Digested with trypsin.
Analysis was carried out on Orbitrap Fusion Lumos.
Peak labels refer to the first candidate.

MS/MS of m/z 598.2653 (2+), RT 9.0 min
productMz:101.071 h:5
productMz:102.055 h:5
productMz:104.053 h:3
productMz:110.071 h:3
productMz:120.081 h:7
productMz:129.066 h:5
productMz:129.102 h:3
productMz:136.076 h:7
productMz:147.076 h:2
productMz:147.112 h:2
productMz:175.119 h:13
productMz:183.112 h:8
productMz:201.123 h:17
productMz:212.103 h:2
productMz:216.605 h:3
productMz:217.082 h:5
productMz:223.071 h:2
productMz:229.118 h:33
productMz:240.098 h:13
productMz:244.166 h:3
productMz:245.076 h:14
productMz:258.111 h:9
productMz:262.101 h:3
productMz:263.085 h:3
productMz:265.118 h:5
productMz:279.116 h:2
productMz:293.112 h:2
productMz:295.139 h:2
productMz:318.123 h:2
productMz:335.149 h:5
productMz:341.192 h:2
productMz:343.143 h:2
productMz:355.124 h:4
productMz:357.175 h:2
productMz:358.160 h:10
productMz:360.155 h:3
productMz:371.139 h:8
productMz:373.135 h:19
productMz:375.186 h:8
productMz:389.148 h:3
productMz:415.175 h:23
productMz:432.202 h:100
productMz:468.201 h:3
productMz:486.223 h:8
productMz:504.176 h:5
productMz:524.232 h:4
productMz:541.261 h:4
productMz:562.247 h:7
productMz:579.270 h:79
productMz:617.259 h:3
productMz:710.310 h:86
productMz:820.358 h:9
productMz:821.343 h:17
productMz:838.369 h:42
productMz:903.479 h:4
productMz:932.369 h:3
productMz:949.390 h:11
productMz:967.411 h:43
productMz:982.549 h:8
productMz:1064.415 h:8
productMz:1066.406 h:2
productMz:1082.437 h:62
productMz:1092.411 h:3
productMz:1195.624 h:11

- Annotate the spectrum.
  y1 +R 175.119
y2 +C(+57.02) 335.149
y3 +P 432.202
y4 +F 579.270
y5 +M 710.310
y6 +Q 838.369
y7 +E 967.411
y8 +D 1082.437
b2 +ID 229.118
b3 +E 358.160
b4 +Q 486.223
b5 +M 617.259
y2-NH3 318.123
y3-NH3 415.175
y4-NH3 562.247
y6-NH3 821.343
a2 201.123
internal DE-CO 217.082
internal DE 245.076
internal MF 279.116
internal DEQ-H2O 355.124
internal EQM-H2O 371.139
internal DEQ 373.135
internal EQM 389.148
internal DEQM 504.176
immonium Q 101.071
immonium E 102.055
immonium M 104.053
immonium F 120.081

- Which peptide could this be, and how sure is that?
  IDEQMFPC(+57.02)R
Confidence: 0.99
Runners-up: none found

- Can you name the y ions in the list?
  y1, y2, y3, y4, y5, y6, y7 and y8.

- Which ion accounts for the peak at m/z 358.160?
  That peak, m/z 358.160, is b3: the first 3 residues (IDE), charge 1+.